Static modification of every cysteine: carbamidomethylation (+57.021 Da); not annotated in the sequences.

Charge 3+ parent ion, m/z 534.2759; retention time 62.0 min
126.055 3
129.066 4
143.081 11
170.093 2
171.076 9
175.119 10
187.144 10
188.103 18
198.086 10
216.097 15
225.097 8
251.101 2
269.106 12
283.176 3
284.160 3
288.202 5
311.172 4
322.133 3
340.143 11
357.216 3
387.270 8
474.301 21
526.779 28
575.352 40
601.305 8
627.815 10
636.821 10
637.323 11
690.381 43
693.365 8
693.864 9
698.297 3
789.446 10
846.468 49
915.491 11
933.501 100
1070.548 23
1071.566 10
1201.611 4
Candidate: NTIAMHSGVDTSVLR, confident
PTMs: none
Formula: C66H113N21O23S
Share of listed intensity explained: 88%
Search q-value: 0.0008
From protein: Sestrin-2 (SESN2, P58004)
Location: 376-390
Protein's organism: Homo sapiens
Termini: one end was not made by the enzyme
Labelled peaks:
175.119: y1
188.103: a2
198.086: b2-H2O
216.097: b2
225.097: int(HS)
269.106: int(MH)
288.202: y2
311.172: b3-H2O
340.143: int(AMH)
387.270: y3
474.301: y4
526.779: y10-H2O²⁺
575.352: y5
601.305: y11²⁺
627.815: y12-H2O²⁺
636.821: y12²⁺
637.323: y12²⁺ iso1
690.381: y6
693.365: y13²⁺
693.864: y13²⁺ iso1
789.446: y7
846.468: y8
915.491: y9-H2O
933.501: y9
1070.548: y10
1201.611: y11

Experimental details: Organism(s): Homo sapiens. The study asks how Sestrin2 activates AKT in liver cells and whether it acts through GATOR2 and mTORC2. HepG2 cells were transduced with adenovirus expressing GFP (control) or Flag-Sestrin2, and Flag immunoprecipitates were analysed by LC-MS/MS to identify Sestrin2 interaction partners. Experimental condition: strain: HepG2; material: cell lysate; extract: anti-Flag pull-down; time: 24 h after adenovirus. Digestion: trypsin. The spectra come from Orbitrap Fusion, and fragmentation was by HCD.